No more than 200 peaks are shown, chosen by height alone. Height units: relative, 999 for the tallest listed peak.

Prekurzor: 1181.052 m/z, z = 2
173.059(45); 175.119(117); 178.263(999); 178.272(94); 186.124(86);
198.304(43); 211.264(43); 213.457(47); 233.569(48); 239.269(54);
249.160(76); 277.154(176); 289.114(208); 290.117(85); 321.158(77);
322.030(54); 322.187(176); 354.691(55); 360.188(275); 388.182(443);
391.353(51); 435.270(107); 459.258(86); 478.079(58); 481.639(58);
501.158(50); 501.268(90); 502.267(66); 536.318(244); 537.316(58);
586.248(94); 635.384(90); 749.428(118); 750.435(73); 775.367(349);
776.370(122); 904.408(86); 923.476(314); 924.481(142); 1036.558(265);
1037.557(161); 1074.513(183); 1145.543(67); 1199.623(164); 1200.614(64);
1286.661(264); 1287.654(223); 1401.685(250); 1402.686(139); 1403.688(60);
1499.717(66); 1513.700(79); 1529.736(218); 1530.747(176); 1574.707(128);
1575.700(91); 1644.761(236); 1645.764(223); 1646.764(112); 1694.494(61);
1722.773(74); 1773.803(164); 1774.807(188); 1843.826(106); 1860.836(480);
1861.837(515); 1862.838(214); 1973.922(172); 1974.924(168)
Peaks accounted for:
| m/z | ion |
|---|---|
| 175.119 | y1+ |
| 322.187 | y2+ |
| 435.270 | y3+ |
| 536.318 | y4+ |
| 635.384 | y5+ |
| 749.428 | y6+ |
| 923.476 | y7+ |
| 1036.558 | y8+ |
| 1199.623 | y9+ |
| 1286.661 | y10+ |
| 1401.685 | y11+ |
| 1529.736 | y12+ |
| 1644.761 | y13+ |
| 1773.803 | y14+ |
| 1860.836 | y15+ |
| 1973.922 | y16+ |
| 289.114 | b3+ |
| 388.182 | b4+ |
| 501.268 | b5+ |
| 1843.826 | y15-NH3+ |
| 360.188 | a4+ |
| 249.160 | internal YL-CO |
| 277.154 | internal YL |
| 290.117 | b3+ iso1 |
| 537.316 | y4+ iso1 |
| 750.435 | y6+ iso1 |
| 924.481 | y7+ iso1 |
| 1037.557 | y8+ iso1 |
| 1287.654 | y10+ iso1 |
| 1402.686 | y11+ iso1 |
| 1403.688 | y11+ iso2 |
| 1530.747 | y12+ iso1 |
| 1645.764 | y13+ iso1 |
| 1646.764 | y13+ iso2 |
| 1774.807 | y14+ iso1 |
| 1861.837 | y15+ iso1 |
| 1862.838 | y15+ iso2 |
| 1974.924 | y16+ iso1 |
Proposed peptide: SSNVLSEDQDSYLC[Propionamide]NVTLFR, probability 90%
Modifications: propionamide on C14
Calculated mass: 2360.0954 Da
Backbone bonds with an ion: 17 of 19
Protein: V-type proton ATPase subunit C (ATP6V1C1, A0A096N107)
Protein positions: 212-231
Precursor neutral mass: 2360.089 Da

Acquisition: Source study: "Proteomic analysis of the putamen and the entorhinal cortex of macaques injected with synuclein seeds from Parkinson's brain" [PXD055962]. Conditions of this sample: organism: Papio (baboon). Enzymatic digestion was performed using trypsin. Instrument used: Orbitrap Fusion Lumos. Fragmentation used: HCD.